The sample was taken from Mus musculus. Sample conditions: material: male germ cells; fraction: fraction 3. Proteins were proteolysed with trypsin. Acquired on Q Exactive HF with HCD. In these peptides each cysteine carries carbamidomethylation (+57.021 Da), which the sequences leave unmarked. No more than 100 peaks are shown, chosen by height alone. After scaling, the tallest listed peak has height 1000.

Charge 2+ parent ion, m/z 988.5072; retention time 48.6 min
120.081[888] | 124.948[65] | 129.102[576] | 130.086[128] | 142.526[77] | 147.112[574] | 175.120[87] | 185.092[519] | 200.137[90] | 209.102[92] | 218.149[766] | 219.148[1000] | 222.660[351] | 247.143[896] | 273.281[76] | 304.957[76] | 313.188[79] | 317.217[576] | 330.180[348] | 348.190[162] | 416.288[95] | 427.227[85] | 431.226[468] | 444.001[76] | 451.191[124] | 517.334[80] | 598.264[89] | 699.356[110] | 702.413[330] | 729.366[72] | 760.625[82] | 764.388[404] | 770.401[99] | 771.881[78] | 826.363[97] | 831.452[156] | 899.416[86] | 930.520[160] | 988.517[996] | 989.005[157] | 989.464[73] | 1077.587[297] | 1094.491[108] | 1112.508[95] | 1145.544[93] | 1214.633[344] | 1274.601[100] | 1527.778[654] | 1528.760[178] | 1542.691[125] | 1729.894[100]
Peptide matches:
1. FVTTPSEHFVEGQTVVAK, confident, 99%
Formula: C90H138N22O28
Precursor mass error: -2.7 ppm
Matched intensity: 74%
Bond coverage: 13 of 17
From protein: Protein RRP5 homolog (Pdcd11, Q6NS46)
Organism: Mus musculus
Residues the ladder does not order: F1-V2, P5-E7, G12-Q13
Annotated peaks: 147.112: y(1); 218.149: y(2); 317.217: y(3); 416.288: y(4); 517.334: y(5); 702.413: y(7); 831.452: y(8); 930.520: y(9); 1077.587: y(10); 1214.633: y(11); 1527.778: y(14); 764.388: y(14)++; 247.143: b(2); 348.190: b(3); 899.416: b(8); 1145.544: b(10); 1274.601: b(11); 129.102: y(1)-H2O; 130.086: y(1)-NH3; 200.137: y(2)-H2O; 330.180: b(3)-H2O; 431.226: b(4)-H2O; 219.148: a(2); 185.092: PS internal; 451.191: PSEH internal; 120.081: F immonium